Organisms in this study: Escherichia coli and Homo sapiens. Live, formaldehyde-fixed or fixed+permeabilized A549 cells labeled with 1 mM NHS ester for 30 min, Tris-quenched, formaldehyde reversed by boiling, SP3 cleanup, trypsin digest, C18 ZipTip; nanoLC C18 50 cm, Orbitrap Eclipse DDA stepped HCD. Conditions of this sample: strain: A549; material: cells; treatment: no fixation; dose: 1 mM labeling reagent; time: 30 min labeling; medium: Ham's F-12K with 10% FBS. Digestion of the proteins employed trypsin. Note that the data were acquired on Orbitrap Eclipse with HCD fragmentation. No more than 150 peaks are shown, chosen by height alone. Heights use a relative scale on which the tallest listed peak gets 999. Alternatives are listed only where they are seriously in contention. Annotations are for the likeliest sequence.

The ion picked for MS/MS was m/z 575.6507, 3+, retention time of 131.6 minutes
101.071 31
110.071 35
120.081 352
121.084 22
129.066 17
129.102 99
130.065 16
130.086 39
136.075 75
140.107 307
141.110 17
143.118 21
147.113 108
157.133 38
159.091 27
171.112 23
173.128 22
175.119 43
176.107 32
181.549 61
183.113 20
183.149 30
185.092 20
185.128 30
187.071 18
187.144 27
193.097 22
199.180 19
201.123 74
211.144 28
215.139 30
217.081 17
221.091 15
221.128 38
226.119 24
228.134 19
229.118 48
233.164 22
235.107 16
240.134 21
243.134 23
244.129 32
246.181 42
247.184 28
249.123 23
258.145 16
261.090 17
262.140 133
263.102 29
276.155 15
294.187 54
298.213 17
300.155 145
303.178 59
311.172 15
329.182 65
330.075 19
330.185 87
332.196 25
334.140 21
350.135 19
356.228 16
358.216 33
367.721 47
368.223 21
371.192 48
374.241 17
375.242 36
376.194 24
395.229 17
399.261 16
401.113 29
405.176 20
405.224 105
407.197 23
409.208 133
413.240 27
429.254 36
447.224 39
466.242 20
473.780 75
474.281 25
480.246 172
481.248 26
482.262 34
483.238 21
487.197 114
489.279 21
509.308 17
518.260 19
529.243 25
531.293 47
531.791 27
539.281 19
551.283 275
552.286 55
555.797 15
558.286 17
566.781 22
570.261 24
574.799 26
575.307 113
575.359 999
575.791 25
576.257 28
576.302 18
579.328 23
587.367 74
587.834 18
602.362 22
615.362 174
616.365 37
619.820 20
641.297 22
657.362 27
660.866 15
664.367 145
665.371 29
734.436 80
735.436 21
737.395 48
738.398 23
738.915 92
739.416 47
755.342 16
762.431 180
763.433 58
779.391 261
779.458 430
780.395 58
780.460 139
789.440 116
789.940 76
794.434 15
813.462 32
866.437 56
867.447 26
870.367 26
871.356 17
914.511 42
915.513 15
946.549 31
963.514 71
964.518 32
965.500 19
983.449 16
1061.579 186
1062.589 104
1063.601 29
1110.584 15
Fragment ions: y1 147.113, y2 262.140, y3 409.208, y4 480.246, y5 551.283, y6 664.367, y7 779.391, y8 963.514, y8++ 482.262, y9 1110.584, y9++ 555.797, y11++ 660.866, y12++ 738.915, y13++ 789.440, b2 249.123, b3 405.224, b5 615.362, b6 762.431, b7 946.549, b7++ 473.780, b8 1061.579, b8++ 531.293, b9++ 587.834, y1-H2O 129.102, y1-NH3 130.086, y2-H2O 244.129, b9-NH3++ 579.328, a2 221.128, a5 587.367, a6 734.436, internal-LA-CO 157.133, internal-PL-CO 183.149, internal-LA 185.128, internal-DL-CO 201.123, internal-PL 211.144, internal-DL 229.118, internal-FD-CO 235.107, internal-FD 263.102, internal-K(prop)D 300.155, internal-FK(prop) 332.196, internal-AFD 334.140, internal-PLF 358.216, internal-DLAA 371.192, internal-AAFD 405.176, internal-K(prop)DL 413.240, internal-FK(prop)D 447.224, internal-PLFK(prop)D 657.362, imm. F 120.081, imm. F 13C 121.084, b7++ 13C 474.281, y4 13C 481.248, b8++ 13C 531.791, y5 13C 552.286, b5 13C 616.365, y6 13C 665.371, a6 13C 735.436, y12++ 13C 739.416, b6 13C 763.433, y7 13C 780.395, y13++ 13C 789.940, y8 13C 964.518, b8 13C 1062.589, b8 13C2 1063.601
Match: FTRPLFK(prop)DLAAFDK
Estimated confidence: 90%
Modifications: propionylation on K7; Calculated monoisotopic mass: 1723.9297 Da; Error: +0.3 ppm; Share of listed intensity explained: 51%; Backbone bonds with an ion: 12 of 13; Protein match: Leukotriene A-4 hydrolase (LTA4H, P09960); Taxon: Homo sapiens; Measured neutral mass: 1723.930 Da